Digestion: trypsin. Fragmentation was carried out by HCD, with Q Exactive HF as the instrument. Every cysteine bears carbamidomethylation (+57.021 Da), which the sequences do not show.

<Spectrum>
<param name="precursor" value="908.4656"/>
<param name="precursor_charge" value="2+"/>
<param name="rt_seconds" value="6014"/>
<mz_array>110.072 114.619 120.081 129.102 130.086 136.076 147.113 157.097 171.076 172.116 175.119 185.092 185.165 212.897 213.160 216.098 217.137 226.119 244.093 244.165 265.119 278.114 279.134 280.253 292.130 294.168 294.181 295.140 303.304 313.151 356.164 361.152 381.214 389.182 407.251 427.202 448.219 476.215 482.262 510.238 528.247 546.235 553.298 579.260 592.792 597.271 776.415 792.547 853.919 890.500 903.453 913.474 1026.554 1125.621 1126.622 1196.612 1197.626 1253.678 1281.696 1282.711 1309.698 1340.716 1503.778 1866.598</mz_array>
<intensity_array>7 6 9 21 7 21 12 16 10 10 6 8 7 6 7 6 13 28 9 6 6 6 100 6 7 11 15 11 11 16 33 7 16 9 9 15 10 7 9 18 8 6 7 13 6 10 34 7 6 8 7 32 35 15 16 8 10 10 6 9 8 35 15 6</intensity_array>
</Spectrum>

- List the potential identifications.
  SPQYSQVIHRLPMPY (prob. 99%)

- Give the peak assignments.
  279.134 = y2, 1026.554 = y8, 1340.716 = y11, 776.415 = y6, 913.474 = y7, 226.119 = int(PQ), 136.076 = imm Y, 1126.622 = y9 isotope, 313.151 = b3, 157.097 = a2, 1125.621 = y9, 1503.778 = y12, 295.140 = b3-H2O, 294.168 = int(HR), 448.219 = a4, 1253.678 = y10, 389.182 = int(PQY), 407.251 = int(IHR), 1196.612 = b10, 1309.698 = b11, 185.092 = b2, 476.215 = b4, 185.165 = int(VI-CO), 213.160 = int(VI), 903.453 = b8, 292.130 = int(QY), 110.072 = imm H, 216.098 = int(SQ)

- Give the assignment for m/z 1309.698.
  The signal at m/z 1309.698 is annotated b11: the first 11 residues (SPQYSQVIHRL), charge 1+.

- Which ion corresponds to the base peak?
  What appears at m/z 279.134 is y2, namely the last 2 residues (PY), charge 1+.

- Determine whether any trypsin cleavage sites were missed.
  Cleavage was missed after R10, for a total of 1.

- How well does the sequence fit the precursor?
  The error is +1.6 ppm, given a calculated m/z of 908.4642.